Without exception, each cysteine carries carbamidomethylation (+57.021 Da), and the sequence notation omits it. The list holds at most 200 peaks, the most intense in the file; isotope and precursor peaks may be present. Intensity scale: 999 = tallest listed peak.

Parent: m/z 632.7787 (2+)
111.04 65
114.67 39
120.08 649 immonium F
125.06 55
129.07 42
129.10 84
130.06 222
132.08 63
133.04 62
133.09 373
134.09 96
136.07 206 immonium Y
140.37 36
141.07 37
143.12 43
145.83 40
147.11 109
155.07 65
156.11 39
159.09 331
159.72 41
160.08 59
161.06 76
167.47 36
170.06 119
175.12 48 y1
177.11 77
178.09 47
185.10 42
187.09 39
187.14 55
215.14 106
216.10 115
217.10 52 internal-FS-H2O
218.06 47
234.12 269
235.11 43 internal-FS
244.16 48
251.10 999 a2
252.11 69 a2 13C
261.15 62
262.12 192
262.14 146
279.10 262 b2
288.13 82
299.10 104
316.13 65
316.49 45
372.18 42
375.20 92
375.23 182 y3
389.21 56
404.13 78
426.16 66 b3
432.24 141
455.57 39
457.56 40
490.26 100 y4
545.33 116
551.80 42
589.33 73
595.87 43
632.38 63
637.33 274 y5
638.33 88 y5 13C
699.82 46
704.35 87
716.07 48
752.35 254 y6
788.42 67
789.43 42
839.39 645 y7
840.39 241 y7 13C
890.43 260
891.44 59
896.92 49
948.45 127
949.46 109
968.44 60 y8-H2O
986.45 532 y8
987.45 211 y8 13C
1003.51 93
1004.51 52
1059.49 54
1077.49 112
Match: DYFSDFDVTR
Probability: 0.99
Next best: nothing close
Formula: C57H77N13O20 | Calculated monoisotopic mass: 1263.5408 Da | Mass error: +1.6 ppm | Bond coverage: 7 of 9

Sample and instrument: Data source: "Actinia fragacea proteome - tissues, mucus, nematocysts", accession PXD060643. Sample origin: Actinia fragacea. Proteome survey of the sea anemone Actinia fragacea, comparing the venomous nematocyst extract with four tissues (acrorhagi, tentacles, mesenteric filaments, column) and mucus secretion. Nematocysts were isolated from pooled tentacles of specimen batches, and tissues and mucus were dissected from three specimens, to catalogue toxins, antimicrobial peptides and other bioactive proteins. Protease for the digest: trypsin. The peptides were measured on Q Exactive HF.